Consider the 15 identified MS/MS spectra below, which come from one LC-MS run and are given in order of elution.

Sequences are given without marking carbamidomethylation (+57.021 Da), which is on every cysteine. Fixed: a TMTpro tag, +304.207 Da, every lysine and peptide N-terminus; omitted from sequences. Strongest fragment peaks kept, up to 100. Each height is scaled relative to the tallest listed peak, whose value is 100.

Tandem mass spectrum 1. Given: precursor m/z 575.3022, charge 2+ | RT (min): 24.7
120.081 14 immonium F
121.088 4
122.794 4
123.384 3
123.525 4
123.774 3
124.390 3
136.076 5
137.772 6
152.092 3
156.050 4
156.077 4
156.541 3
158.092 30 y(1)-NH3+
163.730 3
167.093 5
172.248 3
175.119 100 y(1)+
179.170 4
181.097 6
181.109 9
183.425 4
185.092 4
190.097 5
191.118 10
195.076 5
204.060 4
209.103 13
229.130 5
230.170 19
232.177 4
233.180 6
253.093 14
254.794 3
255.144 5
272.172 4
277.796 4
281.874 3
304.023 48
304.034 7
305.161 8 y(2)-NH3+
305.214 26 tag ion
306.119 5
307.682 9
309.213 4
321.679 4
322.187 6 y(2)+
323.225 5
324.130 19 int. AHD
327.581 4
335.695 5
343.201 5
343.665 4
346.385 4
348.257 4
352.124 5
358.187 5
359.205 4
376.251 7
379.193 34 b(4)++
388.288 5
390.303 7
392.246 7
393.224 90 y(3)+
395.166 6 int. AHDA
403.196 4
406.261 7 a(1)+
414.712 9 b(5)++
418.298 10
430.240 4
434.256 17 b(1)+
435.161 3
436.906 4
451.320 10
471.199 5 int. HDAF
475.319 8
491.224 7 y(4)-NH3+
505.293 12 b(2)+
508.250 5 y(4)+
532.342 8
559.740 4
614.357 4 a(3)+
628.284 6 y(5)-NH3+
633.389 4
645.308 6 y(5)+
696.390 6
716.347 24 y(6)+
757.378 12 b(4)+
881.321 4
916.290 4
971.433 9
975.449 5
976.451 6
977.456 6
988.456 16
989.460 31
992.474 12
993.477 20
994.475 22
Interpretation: EAHDAFR 99%
Share of listed intensity explained: 45%
Bond coverage: 6 of 6
Stretches of unproven order: none

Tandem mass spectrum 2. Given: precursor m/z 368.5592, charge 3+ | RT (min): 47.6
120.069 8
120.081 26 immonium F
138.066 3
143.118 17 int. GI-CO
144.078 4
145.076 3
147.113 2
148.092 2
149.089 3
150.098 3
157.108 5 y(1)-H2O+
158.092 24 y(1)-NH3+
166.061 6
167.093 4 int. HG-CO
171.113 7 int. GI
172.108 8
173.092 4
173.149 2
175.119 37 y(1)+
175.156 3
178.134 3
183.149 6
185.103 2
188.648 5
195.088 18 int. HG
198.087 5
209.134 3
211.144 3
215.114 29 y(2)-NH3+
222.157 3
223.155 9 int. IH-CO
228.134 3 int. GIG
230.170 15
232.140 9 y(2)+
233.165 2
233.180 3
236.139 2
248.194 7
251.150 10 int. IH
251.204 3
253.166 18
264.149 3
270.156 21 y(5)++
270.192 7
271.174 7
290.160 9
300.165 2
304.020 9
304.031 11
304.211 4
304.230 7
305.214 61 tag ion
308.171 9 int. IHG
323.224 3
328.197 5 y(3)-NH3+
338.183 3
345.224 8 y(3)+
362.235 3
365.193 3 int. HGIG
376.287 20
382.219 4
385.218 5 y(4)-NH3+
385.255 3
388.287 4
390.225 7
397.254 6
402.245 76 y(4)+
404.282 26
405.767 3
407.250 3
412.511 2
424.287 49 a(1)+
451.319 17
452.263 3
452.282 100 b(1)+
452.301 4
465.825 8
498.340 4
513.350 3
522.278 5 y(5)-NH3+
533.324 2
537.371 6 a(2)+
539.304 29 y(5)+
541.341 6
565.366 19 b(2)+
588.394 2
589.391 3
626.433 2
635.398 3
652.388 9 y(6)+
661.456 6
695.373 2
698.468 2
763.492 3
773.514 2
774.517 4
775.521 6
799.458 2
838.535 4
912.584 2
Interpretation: FIHGIGR 99%
Share of listed intensity explained: 62%
Bond coverage: 6 of 6
Species: Rattus norvegicus
Stretches of unproven order: none

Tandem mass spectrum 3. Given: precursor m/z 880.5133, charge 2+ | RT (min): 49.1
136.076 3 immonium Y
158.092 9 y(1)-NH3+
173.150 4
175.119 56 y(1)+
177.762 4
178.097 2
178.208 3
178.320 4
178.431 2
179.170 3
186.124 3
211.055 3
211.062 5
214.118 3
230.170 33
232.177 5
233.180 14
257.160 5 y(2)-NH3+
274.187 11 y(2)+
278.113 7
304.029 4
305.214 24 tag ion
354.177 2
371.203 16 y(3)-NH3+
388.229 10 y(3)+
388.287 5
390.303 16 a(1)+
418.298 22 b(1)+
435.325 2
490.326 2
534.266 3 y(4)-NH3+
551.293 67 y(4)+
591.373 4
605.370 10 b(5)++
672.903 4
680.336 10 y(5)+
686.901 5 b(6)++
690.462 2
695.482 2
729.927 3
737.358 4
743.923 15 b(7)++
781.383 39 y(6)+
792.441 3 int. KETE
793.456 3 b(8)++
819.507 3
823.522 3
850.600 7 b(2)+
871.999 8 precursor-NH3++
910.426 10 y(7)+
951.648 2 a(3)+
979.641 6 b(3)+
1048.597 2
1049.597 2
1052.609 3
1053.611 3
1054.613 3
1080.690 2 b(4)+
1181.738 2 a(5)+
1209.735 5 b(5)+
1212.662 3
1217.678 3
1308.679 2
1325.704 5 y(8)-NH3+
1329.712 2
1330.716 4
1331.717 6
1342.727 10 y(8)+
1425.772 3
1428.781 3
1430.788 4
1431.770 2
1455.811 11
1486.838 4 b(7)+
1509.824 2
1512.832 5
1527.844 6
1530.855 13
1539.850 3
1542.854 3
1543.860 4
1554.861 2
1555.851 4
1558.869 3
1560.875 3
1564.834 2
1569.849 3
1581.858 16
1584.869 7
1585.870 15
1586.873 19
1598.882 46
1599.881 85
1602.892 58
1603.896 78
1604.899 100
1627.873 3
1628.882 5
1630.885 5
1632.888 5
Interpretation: LKETEYNVR 99%
Share of listed intensity explained: 36%
Bond coverage: 8 of 8
Species: Rattus norvegicus
Stretches of unproven order: none

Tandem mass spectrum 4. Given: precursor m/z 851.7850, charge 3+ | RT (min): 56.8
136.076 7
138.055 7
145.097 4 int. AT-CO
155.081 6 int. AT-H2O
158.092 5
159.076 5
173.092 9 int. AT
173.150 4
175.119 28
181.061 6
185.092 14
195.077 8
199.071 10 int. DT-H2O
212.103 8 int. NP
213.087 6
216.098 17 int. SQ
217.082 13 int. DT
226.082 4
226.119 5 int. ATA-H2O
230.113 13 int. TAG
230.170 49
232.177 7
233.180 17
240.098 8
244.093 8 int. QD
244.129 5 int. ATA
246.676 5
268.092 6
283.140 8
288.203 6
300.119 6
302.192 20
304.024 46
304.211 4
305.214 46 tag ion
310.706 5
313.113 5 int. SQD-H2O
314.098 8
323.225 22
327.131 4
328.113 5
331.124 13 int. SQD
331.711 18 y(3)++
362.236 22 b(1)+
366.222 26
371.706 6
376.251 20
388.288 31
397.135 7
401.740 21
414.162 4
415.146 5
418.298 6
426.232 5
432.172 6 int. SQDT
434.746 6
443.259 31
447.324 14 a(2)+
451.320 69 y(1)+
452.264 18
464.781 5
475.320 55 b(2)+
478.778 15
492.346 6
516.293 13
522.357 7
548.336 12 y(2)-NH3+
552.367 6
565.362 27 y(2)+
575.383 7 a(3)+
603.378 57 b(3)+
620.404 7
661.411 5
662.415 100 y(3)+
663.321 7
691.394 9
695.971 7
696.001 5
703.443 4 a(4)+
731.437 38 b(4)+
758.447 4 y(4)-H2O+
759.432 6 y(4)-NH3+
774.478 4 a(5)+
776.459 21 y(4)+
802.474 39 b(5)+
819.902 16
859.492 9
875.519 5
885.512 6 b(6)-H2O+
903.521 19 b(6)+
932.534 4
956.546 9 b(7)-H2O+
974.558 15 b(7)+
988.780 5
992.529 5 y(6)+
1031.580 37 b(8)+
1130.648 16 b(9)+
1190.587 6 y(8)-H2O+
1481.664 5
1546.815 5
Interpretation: GIQQATAGVSQDTSENPNK 99%
Share of listed intensity explained: 55%
Bond coverage: 14 of 18
Species: Rattus norvegicus
Stretches of unproven order: S10-T13, S14-E15

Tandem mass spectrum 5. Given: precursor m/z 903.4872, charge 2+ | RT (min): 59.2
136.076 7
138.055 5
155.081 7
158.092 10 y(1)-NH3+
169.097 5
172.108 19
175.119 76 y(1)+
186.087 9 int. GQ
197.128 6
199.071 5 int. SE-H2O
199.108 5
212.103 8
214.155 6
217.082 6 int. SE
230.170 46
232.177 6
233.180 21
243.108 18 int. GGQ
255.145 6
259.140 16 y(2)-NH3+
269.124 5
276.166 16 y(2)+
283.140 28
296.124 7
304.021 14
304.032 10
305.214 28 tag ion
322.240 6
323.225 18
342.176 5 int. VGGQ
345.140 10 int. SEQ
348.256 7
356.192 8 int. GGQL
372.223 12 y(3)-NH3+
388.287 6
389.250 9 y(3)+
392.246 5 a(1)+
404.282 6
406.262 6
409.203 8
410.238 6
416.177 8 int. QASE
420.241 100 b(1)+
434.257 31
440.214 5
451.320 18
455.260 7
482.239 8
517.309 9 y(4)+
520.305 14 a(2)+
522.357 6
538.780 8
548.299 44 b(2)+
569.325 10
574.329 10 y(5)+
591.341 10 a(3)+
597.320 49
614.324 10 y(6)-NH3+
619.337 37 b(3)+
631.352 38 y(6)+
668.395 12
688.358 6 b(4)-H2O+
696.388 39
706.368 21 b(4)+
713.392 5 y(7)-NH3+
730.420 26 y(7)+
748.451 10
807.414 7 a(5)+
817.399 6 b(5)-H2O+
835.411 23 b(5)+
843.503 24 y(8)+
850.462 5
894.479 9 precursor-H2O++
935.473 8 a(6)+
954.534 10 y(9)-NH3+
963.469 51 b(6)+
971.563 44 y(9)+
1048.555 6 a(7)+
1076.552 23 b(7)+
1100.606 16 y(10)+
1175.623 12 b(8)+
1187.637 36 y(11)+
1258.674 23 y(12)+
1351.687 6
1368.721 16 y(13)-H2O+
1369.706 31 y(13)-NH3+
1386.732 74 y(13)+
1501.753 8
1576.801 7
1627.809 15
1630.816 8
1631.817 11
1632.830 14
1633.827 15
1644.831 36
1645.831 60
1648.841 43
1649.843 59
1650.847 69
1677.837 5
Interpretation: DQASEQLVGGQLTR 99%
Share of listed intensity explained: 54%
Bond coverage: 13 of 13
Species: Rattus norvegicus
Stretches of unproven order: none

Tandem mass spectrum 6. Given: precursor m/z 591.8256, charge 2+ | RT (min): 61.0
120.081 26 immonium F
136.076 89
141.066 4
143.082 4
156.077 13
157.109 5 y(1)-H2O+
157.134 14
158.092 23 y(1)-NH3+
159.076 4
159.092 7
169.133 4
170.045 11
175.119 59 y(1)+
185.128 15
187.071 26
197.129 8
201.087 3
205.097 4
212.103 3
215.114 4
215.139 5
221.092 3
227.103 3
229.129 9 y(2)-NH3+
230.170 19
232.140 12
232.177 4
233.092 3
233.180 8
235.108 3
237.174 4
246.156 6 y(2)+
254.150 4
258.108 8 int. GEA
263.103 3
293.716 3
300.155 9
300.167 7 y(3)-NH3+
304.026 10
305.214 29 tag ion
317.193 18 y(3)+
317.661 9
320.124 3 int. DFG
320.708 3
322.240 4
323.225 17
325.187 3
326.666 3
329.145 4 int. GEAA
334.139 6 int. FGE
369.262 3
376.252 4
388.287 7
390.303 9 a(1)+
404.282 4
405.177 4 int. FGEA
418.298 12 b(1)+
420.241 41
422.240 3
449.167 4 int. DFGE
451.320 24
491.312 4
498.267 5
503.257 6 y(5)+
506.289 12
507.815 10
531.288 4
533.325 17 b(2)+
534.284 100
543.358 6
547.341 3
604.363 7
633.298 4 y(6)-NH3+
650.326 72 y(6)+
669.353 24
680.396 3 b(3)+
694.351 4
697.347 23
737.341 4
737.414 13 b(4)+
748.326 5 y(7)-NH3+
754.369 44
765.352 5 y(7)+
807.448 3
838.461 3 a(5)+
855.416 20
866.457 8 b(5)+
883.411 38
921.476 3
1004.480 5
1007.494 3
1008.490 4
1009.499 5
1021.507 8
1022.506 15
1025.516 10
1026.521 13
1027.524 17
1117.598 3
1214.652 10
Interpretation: IDFGEAAR 99%
Share of listed intensity explained: 31%
Bond coverage: 7 of 7
Species: Rattus norvegicus
Stretches of unproven order: none

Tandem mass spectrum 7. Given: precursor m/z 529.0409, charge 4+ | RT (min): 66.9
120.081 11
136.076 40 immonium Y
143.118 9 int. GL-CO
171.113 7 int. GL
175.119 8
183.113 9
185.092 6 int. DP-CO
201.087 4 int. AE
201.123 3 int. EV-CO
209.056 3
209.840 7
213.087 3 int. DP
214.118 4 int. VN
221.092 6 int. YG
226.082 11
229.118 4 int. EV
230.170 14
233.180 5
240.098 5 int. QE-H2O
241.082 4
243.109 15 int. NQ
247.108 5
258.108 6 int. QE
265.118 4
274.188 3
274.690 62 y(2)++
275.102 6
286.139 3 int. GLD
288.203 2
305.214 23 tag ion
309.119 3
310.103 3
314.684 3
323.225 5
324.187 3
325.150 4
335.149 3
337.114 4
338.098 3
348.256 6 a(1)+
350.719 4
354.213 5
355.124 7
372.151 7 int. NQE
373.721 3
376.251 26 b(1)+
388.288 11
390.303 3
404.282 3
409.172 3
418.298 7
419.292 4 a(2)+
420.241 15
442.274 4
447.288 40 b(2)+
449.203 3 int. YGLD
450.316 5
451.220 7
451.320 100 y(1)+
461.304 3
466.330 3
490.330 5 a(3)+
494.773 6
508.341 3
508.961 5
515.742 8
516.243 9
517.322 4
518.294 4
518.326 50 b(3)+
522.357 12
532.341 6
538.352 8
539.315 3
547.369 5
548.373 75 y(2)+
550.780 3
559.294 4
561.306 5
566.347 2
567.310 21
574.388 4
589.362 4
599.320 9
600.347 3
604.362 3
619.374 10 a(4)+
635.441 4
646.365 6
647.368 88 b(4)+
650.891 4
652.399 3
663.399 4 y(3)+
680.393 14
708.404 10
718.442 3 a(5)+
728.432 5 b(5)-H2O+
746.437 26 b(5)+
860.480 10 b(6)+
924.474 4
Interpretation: AAAEVNQEYGLDPK 99%
Share of listed intensity explained: 64%
Bond coverage: 9 of 13
Species: Rattus norvegicus
Stretches of unproven order: Q7-L11

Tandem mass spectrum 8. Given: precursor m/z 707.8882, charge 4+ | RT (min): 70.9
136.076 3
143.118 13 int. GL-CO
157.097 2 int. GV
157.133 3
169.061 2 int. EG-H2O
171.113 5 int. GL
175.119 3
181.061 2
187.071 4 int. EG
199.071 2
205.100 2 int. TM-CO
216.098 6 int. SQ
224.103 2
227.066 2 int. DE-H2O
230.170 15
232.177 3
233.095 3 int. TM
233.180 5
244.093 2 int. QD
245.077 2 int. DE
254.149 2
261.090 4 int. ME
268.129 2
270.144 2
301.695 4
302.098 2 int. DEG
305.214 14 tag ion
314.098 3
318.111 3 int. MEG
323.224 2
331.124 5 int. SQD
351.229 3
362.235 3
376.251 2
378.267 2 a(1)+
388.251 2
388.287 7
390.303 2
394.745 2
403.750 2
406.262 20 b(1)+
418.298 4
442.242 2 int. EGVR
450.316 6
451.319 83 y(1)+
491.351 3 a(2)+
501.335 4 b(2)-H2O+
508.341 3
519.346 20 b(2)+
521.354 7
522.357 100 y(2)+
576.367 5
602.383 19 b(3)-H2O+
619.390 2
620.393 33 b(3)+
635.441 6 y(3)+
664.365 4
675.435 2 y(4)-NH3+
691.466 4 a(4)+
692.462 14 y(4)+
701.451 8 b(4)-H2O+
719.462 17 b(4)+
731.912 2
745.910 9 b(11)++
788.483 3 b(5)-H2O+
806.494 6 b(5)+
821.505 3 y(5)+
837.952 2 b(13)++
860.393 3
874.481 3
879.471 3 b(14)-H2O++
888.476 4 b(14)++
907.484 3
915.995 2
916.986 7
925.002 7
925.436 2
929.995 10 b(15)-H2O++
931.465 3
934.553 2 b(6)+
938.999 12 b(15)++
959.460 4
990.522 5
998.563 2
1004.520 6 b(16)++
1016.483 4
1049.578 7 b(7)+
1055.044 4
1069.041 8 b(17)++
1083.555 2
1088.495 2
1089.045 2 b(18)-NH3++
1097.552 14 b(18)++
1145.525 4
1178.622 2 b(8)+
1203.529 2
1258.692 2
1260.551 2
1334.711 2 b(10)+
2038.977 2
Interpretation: TITVSQDEGVRPSTTMEGLAK 99%
Share of listed intensity explained: 75%
Bond coverage: 18 of 20
Stretches of unproven order: G9-V10, P12-S13

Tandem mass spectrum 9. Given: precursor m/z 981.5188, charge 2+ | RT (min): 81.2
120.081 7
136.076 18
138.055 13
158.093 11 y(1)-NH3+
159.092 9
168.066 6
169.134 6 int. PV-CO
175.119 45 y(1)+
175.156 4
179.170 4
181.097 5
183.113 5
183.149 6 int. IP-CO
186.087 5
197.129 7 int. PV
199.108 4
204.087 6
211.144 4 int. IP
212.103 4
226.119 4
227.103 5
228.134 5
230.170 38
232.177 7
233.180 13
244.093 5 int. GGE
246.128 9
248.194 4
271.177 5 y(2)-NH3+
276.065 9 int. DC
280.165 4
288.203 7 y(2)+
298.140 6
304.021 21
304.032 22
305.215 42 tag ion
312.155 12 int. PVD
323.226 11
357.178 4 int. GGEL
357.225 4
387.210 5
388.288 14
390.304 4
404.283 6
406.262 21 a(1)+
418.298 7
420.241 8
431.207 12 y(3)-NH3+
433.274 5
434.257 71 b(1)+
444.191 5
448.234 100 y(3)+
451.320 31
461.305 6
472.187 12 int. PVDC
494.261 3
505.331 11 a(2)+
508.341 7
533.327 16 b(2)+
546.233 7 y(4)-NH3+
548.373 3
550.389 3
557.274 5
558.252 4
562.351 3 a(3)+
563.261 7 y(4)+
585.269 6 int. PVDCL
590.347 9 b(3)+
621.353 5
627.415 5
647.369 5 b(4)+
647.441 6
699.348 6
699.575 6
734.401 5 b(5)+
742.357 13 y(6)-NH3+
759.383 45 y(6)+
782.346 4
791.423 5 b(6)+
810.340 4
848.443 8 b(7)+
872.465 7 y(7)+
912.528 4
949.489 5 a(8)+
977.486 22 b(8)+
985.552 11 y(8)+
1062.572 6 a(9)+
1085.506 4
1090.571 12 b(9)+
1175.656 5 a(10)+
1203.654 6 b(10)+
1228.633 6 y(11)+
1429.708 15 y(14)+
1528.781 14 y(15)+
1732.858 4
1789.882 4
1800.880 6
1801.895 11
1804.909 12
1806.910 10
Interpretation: EVGGSGGELIPVDCLR 99%
Share of listed intensity explained: 58%
Bond coverage: 14 of 15
Stretches of unproven order: P11-V12

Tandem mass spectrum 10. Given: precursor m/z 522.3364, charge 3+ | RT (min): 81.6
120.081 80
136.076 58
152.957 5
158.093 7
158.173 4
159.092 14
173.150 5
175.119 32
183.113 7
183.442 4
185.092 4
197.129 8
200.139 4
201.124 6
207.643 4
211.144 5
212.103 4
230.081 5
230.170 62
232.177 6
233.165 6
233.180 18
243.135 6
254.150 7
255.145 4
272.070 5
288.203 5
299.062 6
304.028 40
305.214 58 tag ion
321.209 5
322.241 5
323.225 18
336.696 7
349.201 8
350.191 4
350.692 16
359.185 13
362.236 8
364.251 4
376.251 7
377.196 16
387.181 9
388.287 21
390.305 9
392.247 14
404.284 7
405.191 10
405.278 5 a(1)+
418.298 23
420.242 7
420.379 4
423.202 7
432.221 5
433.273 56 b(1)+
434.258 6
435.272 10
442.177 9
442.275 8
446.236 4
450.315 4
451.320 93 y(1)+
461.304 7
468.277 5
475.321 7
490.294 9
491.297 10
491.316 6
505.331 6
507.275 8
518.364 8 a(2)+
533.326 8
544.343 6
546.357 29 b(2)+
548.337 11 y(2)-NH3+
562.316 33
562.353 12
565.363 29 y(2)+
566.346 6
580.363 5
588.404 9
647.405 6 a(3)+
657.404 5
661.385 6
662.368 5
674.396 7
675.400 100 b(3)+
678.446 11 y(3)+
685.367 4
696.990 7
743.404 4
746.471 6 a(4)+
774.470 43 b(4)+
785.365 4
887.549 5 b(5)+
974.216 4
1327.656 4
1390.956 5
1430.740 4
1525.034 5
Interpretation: QLEVILNK 99%
Share of listed intensity explained: 34%
Bond coverage: 7 of 7
Stretches of unproven order: none

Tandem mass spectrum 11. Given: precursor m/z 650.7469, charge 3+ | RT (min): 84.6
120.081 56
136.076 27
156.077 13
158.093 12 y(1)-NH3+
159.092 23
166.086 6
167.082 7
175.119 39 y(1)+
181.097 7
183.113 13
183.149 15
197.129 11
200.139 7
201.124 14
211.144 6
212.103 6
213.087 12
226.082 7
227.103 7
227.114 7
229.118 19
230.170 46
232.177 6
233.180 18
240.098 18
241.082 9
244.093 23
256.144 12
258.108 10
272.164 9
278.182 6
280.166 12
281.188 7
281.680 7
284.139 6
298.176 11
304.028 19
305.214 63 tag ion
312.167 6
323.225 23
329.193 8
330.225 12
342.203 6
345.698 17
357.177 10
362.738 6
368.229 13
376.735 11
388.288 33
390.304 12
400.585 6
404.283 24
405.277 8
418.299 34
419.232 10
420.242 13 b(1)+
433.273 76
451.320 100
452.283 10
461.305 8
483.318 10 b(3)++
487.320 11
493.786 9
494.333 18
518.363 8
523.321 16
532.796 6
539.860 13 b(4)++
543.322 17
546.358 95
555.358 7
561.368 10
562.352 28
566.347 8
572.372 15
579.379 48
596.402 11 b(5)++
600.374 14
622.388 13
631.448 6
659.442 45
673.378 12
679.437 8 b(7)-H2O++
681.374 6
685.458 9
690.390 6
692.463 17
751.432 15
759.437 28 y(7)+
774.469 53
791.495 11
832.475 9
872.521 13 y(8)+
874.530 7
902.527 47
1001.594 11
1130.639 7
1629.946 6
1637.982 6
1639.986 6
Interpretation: DKLILPSIISSR 90%
Share of listed intensity explained: 12%
Bond coverage: 5 of 11
Species: Rattus norvegicus
Stretches of unproven order: K2-L3, P6-S11

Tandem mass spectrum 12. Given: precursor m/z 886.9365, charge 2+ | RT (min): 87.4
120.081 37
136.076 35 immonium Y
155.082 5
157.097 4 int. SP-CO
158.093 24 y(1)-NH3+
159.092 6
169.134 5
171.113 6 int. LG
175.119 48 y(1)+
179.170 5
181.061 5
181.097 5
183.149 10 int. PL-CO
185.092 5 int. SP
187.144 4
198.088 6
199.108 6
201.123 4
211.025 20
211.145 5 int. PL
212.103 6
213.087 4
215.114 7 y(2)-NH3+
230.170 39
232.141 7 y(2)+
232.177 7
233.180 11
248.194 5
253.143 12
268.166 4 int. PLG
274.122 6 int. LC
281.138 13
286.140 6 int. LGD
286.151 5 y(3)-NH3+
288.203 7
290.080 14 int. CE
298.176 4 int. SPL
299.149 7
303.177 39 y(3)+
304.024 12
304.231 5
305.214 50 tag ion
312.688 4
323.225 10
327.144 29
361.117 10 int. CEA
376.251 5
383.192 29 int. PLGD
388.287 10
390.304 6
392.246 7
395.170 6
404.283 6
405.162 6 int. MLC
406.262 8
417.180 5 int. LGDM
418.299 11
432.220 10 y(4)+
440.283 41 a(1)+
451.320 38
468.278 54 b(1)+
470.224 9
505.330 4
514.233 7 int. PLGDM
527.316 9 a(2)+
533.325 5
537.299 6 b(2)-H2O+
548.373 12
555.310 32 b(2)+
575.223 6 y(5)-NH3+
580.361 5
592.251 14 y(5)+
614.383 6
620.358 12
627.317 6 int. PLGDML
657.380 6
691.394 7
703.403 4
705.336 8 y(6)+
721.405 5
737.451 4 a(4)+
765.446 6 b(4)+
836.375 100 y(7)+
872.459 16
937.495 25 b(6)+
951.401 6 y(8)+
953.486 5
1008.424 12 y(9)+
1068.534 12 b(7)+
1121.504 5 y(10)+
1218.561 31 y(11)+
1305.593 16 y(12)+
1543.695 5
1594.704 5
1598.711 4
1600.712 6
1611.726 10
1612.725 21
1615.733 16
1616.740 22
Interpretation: YSPLGDMLCEAGR 99%
Share of listed intensity explained: 57%
Bond coverage: 12 of 12
Species: Rattus norvegicus
Stretches of unproven order: none

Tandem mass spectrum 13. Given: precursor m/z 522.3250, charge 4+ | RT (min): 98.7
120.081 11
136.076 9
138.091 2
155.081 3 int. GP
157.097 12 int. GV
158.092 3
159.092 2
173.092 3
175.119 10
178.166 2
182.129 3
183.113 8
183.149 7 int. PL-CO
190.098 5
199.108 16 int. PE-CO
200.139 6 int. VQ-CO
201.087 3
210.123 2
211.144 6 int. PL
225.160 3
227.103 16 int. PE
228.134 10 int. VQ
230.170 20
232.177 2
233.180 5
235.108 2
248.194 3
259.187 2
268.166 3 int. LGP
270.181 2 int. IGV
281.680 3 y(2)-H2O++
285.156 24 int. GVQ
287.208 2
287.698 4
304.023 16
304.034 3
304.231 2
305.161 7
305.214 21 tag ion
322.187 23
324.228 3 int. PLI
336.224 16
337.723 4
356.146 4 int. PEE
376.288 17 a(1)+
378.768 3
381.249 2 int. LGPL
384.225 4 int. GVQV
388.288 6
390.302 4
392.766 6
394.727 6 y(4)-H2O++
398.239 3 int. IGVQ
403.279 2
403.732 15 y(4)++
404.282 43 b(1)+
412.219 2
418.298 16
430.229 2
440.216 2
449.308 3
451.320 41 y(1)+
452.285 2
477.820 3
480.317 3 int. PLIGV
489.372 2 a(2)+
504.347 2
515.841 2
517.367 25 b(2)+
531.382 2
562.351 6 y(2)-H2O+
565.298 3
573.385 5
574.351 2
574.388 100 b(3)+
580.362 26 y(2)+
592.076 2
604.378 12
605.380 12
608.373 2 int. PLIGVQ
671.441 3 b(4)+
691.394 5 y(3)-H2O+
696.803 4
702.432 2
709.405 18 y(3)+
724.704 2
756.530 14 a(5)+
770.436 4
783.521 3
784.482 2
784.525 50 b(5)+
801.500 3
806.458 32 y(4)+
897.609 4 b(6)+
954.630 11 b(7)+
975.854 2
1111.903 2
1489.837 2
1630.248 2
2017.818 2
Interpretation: VLGPLIGVQVPEEK 99%
Share of listed intensity explained: 66%
Bond coverage: 11 of 13
Species: Rattus norvegicus
Stretches of unproven order: V8-V10

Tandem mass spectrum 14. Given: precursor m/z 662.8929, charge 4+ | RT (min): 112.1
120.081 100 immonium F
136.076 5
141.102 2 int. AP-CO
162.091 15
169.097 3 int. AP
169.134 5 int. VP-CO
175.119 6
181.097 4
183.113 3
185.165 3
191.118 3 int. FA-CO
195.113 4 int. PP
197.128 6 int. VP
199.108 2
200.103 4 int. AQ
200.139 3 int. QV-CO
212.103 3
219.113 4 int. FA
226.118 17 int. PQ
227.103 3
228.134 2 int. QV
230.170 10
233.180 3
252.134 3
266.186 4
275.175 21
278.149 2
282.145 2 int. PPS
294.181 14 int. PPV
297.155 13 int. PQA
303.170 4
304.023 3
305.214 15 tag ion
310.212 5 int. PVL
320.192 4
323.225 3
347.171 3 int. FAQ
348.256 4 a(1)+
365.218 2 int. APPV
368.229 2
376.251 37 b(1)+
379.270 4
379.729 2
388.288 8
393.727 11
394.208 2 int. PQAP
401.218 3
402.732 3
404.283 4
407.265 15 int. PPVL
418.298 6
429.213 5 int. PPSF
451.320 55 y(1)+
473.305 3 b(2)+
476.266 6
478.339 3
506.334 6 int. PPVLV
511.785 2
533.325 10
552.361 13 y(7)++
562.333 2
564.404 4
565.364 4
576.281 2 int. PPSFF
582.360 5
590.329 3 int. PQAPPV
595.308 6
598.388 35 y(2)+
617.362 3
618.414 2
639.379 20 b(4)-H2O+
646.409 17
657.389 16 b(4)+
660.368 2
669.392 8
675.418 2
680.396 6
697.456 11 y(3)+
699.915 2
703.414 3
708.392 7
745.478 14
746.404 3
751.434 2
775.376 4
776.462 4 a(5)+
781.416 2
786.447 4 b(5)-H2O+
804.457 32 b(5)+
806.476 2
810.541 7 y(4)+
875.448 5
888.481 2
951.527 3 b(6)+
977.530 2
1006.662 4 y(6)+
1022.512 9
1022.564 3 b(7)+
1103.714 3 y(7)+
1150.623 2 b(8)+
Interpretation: APPSFFAQVPQAPPVLVFK 99%
Share of listed intensity explained: 63%
Bond coverage: 13 of 18
Species: Rattus norvegicus
Stretches of unproven order: P3-S4, V9-A12, P14-V15

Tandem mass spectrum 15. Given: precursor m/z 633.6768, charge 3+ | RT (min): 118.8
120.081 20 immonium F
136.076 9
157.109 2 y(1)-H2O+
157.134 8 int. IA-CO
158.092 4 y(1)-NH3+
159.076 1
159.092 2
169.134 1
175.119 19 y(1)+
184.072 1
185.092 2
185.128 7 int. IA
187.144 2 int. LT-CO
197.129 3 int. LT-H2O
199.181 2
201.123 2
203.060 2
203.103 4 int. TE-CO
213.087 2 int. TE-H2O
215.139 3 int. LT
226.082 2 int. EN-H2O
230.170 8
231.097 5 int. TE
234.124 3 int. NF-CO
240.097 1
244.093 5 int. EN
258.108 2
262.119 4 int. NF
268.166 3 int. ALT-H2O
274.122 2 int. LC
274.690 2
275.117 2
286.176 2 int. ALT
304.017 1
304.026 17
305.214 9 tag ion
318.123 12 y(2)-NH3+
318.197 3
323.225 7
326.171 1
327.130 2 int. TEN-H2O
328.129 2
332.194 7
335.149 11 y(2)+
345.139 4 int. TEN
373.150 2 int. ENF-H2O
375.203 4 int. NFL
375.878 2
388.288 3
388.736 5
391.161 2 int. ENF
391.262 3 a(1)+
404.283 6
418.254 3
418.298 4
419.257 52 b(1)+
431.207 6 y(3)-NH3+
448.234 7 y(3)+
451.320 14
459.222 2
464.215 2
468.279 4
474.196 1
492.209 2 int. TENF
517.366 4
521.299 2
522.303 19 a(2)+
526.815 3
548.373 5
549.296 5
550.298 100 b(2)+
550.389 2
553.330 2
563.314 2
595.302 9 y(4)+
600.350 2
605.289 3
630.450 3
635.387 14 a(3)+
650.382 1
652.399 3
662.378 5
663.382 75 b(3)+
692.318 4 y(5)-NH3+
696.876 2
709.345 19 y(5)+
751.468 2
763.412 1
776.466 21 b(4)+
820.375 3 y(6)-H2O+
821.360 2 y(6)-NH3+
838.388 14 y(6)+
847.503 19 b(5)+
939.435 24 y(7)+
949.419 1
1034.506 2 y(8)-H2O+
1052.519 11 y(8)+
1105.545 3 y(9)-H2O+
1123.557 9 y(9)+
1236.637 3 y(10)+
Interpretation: NMIIALTENFLCR 99%
Share of listed intensity explained: 77%
Bond coverage: 12 of 12
Species: Rattus norvegicus
Stretches of unproven order: none

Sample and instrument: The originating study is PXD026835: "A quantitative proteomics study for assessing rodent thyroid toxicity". Sample organism: Rattus norvegicus. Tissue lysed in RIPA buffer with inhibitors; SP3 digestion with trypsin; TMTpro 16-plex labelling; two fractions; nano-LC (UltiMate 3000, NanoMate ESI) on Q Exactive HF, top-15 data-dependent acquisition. Sample conditions: strain: Wistar (RjHan:WI), male; material: liver; fraction: 2. Digestion enzyme: trypsin. The fragmentation method was HCD, and the measurements were made on Q Exactive HF.